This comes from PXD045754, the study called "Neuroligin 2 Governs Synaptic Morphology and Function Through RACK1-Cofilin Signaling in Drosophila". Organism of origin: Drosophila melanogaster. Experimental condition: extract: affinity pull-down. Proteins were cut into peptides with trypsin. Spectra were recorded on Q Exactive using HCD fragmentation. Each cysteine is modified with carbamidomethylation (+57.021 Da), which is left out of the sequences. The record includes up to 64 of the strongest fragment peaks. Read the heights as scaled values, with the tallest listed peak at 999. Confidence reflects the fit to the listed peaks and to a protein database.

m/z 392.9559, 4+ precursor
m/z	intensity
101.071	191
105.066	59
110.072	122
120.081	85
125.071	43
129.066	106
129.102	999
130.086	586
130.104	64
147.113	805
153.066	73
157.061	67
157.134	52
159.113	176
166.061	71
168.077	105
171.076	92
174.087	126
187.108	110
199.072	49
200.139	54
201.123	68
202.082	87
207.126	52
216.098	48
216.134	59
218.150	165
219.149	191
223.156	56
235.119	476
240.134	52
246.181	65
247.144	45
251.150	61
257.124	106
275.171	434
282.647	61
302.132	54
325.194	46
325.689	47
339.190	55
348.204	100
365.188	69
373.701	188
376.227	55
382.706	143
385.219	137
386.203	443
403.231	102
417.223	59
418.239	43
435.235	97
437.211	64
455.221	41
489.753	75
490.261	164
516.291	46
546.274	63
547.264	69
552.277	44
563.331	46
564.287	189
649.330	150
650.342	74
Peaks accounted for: 147.113 y1, 218.150 y2, 275.171 y3, 403.231 y4, 490.261 y5, 202.082 b2, 564.287 b5, 282.647 b5²⁺, 339.190 b6²⁺, 382.706 b7²⁺, 489.753 b9²⁺, 129.102 y1-H2O, 130.086 y1-NH3, 200.139 y2-H2O, 201.123 y2-NH3, 385.219 y4-H2O, 386.203 y4-NH3, 546.274 b5-H2O, 547.264 b5-NH3, 373.701 b7-H2O²⁺, 174.087 a2, 129.066 internal GA, 159.113 internal SV-CO, 187.108 internal SV, 207.126 internal PH-CO, 216.098 internal SQ, 216.134 internal SK, 223.156 internal HI-CO, 235.119 internal PH, 251.150 internal HI, 257.124 internal QGA, 302.132 internal SVD, 348.204 internal PHI, 435.235 internal PHIS, 649.330 internal PHISVD, 101.071 immonium Q, 110.072 immonium H, 130.104 y1-H2O+i
What it could be:
* NSKPHISVDTSQGAK	0.99
Elemental formula: C65H109N21O24 | Calculated monoisotopic mass: 1567.7954 Da | Error: -0.6 ppm | Intensity explained: 81% | Cleavages seen: 10 of 14 | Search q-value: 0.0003 | Protein: Endoplasmic reticulum chaperone BiP (Hsc70-3, P29844) | Species: Drosophila melanogaster | Residues the ladder does not order: N1-S2, K3-H5, V8-D9